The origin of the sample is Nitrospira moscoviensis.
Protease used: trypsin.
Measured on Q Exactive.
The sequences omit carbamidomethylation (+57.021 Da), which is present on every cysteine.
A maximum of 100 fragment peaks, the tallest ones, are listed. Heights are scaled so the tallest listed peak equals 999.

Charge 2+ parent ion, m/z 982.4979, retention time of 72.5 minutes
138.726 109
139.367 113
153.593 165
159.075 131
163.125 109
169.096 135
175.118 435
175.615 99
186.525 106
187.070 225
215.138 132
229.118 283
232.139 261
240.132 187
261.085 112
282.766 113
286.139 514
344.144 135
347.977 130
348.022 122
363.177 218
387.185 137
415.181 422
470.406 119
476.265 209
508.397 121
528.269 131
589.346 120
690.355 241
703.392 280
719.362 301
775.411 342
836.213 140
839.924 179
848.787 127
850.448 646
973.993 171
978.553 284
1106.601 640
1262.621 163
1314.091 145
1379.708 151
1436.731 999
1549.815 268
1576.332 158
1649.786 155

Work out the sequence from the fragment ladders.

Precursor at m/z 982.4979 and 2+, hence neutral mass 1962.981 Da.

y ions in order from the C-terminus, measured from water plus a proton (19.018):
y1 175.118: +156.100 = R
y2 232.139: +57.021 = G
y3 363.177: +131.038 = M
y4 476.265: +113.088 = L/I
y5 589.346: +113.081 = L/I
y6 703.392: +114.046 = N
y7 850.448: +147.056 = F
y8 978.553: +128.105 = K
y9 1106.601: +128.048 = Q
y ion 1379.708: +273.107 = maybe C(+57.02) + L/I, or S + W; order not shown
y ion 1436.731: +57.023 = G
y ion 1549.815: +113.084 = L/I
Taking the last y ion from MH+ leaves 414.17 = an open gap

b-ion series, N-terminus onward, starting at 1.007 (a proton):
b ion 187.070: +186.063 = maybe W, or A + D, or E + G; order not shown
b ion 286.139: +99.069 = V
b ion 415.181: +129.042 = E
b ion 528.269: +113.088 = L/I

Result: <186.063>VELG<273.107>QKFNLLMGR, incomplete where a mass is shown. L is written for L/I.

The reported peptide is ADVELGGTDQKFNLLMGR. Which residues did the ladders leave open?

AD accounts for the 186.063 gap (calc. 186.064).
GTD accounts for the 273.107 gap (calc. 273.096).
Total: 1962.983 Da calculated, 1962.981 Da from the precursor.

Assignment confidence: high
What each peak is: 159.075: a2; 175.118: y1; 187.070: b2; 229.118: int. VE; 232.139: y2; 286.139: b3; 344.144: int. DVE; 363.177: y3; 387.185: a4; 415.181: b4; 476.265: y4; 528.269: b5; 589.346: y5; 690.355: y12++; 703.392: y6; 775.411: y14++; 839.924: y15++; 850.448: y7; 973.993: precursor-NH3++; 978.553: y8; 1106.601: y9; 1379.708: y12; 1436.731: y13; 1549.815: y14